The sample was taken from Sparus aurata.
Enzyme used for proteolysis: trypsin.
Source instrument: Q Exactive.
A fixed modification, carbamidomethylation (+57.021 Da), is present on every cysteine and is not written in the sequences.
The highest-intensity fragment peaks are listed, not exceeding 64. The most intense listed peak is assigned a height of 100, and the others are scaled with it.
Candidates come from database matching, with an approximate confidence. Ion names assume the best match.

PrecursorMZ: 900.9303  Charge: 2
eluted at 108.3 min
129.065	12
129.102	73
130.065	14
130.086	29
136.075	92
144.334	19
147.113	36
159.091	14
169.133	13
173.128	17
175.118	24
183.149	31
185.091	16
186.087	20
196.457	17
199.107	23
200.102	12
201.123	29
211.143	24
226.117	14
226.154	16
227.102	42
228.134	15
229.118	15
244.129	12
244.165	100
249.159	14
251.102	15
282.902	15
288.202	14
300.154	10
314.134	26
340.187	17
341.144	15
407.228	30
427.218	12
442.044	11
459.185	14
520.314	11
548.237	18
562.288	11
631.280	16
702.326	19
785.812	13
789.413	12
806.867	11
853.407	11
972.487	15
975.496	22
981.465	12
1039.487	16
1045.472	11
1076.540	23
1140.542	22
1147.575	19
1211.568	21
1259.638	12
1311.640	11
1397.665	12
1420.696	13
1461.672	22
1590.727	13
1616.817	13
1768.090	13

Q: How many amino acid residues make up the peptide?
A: Number of residues: 15.

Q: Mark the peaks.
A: y1 at 147.113; y2 at 244.165; y3 at 407.228; y4 at 520.314; y7 at 853.407; y8 at 1039.487; y9 at 1140.542; y10 at 1211.568; y12 at 1461.672; y13 at 1590.727; b2 at 211.143; b3 at 340.187; b4 at 427.218; y1-H2O at 129.102; y1-NH3 at 130.086; y2-H2O at 226.154; y7-CH4SO at 789.413; y8-CH4SO at 975.496; y9-CH4SO at 1076.540; y10-CH4SO at 1147.575; y12-CH4SO at 1397.665; a2 at 183.149; internal GEI at 300.154; internal PES at 314.134; internal PESYA at 548.237; Imm-Y at 136.075; Imm-W at 159.091

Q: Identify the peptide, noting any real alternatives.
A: LPESYATWM[Oxidation]GEIYPK
Est. probability: 99%
Next best: n/a